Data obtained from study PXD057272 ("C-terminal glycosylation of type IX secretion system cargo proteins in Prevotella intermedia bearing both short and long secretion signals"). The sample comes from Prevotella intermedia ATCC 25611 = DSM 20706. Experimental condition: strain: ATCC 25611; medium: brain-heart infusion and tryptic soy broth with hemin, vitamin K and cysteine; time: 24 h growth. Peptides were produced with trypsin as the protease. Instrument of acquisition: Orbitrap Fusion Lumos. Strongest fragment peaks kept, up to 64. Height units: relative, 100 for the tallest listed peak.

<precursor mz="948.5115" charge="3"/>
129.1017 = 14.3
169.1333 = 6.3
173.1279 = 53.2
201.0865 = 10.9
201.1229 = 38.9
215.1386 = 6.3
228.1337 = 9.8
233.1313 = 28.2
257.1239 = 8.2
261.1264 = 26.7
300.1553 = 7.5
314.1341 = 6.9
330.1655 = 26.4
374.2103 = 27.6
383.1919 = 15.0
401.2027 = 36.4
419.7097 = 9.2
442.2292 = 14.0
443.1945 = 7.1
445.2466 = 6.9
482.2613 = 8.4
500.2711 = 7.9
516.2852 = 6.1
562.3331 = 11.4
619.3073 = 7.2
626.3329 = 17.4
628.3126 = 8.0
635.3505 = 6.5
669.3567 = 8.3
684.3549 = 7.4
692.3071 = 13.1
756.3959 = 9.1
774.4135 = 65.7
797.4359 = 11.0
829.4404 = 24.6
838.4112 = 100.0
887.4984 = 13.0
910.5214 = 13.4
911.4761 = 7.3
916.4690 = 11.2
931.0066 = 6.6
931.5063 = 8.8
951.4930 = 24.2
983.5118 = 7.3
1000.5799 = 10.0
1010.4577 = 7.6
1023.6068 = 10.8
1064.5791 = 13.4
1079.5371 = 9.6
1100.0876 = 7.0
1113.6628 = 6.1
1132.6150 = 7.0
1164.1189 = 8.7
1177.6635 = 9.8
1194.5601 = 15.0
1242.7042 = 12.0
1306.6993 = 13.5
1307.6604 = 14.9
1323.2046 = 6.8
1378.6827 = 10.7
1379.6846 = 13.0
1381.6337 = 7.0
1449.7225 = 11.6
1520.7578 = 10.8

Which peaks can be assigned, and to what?
626.3329 [y5] | 838.4112 [y7] | 419.7097 [y7++] | 951.4930 [y8] | 1064.5791 [y9] | 1177.6635 [y10] | 1306.6993 [y11] | 931.0066 [y16++] | 201.1229 [b2] | 330.1655 [b3] | 401.2027 [b4] | 500.2711 [b5] | 983.5118 [b9] | 129.1017 [y1-H2O] | 562.3331 [y5-CH4SO] | 774.4135 [y7-CH4SO] | 887.4984 [y8-CH4SO] | 1000.5799 [y9-CH4SO] | 1113.6628 [y10-CH4SO] | 1242.7042 [y11-CH4SO] | 1100.0876 [y19-NH3++] | 1164.1189 [y20-NH3++] | 383.1919 [b4-H2O] | 482.2613 [b5-H2O] | 173.1279 [a2] | 201.0865 [internal EA] | 228.1337 [internal VQ] | 257.1239 [internal QQ] | 300.1553 [internal VEA] | 314.1341 [internal PDT] | 442.2292 [internal PDTK] | 684.3549 [internal PDTKIE] | 692.3071 [internal PDFM(ox)GK] | 931.5063 [y16++ isotope]

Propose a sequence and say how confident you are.
  TVEAVQQLNPDTKIELLIPDFM(ox)GKK (prob. 99%)

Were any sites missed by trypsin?
2; cleavage was missed after K13 and K24.

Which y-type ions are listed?
y5, y7, y8, y9, y10, y11 and y16.